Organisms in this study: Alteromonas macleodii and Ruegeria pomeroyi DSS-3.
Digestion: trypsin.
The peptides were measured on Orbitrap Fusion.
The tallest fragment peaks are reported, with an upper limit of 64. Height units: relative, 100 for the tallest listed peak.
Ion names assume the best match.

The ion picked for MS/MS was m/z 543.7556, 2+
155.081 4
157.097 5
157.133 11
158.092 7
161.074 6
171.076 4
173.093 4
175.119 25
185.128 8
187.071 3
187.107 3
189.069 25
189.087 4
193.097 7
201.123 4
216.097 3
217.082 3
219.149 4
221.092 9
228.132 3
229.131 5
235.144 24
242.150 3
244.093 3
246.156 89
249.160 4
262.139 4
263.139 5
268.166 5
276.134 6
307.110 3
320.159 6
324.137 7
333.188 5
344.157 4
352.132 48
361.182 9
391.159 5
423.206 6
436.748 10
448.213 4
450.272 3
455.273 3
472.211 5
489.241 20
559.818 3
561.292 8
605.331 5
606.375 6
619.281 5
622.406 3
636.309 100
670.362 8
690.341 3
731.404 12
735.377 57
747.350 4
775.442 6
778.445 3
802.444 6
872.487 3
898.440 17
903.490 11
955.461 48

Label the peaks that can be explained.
{"158.092": "y1-17", "161.074": "a2", "175.119": "y1", "187.071": "DA internal", "189.069": "b2", "193.097": "GY-28 internal", "216.097": "QD-28 internal", "221.092": "GY internal", "229.131": "y2-17", "235.144": "YV-28 internal", "244.093": "QD internal", "246.156": "y2", "263.139": "YV internal", "276.134": "FQ internal", "320.159": "GYV internal", "324.137": "a3", "344.157": "y3-17", "352.132": "b3", "361.182": "y3", "391.159": "FQD internal", "472.211": "y4-17", "489.241": "y4", "619.281": "y5-17", "636.309": "y5", "735.377": "y6", "898.440": "y7", "955.461": "y8"}

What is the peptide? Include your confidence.
MGYVFQDAR [very high]
Probable second peptide in the scan: RQAVTNPSNTIFGVK/3 at m/z 544.63, with y4 450.272, b4 455.273, b6 670.362, y7 778.445